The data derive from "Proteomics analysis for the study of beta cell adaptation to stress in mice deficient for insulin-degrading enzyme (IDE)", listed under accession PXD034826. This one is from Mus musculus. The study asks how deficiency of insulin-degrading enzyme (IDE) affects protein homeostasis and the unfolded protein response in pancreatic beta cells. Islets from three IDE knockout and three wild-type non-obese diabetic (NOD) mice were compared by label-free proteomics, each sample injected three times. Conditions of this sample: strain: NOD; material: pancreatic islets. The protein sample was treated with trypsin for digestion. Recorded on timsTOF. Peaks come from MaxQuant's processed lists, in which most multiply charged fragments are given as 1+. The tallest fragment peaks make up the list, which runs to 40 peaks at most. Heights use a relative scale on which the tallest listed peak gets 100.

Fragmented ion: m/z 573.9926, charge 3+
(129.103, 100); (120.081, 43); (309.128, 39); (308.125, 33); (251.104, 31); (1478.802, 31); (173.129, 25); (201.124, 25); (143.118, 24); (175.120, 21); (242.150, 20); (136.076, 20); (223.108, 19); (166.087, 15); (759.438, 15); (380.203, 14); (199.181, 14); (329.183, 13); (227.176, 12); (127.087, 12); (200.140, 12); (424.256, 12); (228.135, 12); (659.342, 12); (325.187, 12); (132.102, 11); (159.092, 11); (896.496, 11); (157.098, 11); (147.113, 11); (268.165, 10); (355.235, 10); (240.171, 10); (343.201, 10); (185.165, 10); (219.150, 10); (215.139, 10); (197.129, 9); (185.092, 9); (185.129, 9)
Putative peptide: KLPSVEGLHAIVVSDR [0.35]; alternatively [Carbamidomethyl]-IAPVHIDSEAISALVK [0.10]
Measured neutral mass: 1718.956 Da
Assigned peaks for the first candidate: 175.12 y(1), 759.44 y(7), 896.50 y(8), 1478.80 y(14)